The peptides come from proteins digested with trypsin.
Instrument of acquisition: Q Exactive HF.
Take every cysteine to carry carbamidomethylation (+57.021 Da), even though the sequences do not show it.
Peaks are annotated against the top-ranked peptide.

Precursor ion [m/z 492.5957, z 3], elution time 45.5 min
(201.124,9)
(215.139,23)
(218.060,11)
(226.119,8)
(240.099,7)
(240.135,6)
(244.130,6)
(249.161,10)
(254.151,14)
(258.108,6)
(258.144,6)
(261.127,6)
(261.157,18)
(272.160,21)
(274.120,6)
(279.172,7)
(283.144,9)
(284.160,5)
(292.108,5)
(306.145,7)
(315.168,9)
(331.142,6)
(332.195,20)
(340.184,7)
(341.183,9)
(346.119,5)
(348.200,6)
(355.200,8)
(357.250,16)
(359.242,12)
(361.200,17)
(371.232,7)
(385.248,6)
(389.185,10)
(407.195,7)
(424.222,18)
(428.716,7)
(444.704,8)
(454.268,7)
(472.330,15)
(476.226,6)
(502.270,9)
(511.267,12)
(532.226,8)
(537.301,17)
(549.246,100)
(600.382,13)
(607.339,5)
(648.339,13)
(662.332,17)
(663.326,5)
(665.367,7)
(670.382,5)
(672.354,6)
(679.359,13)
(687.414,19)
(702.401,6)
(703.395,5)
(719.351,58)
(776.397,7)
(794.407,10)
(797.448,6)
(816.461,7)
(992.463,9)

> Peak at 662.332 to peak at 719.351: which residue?
The two peaks differ by 57.019; this matches glycine (G), residue mass 57.021.

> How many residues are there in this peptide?
Peptide length = 14 residues.

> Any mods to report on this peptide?
The answer is no.

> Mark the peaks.
332.195 -> y3 +GQK | 549.246 -> y5 +GC | 662.332 -> y6 +I | 719.351 -> y7 +G | 992.463 -> y9 +SW | 215.139 -> b2 +LT | 272.160 -> b3 +G | 385.248 -> b4 +L | 258.144 -> y2-17 | 315.168 -> y3-17 | 532.226 -> y5-17 | 444.704 -> y8-17^2 | 254.151 -> b3-18 | 357.250 -> a4 | 331.142 -> internal-SWG | 346.119 -> internal-CGQ | 371.232 -> internal-TGLV

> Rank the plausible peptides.
LTGLVSWGIGCGQK
Conf.: 99%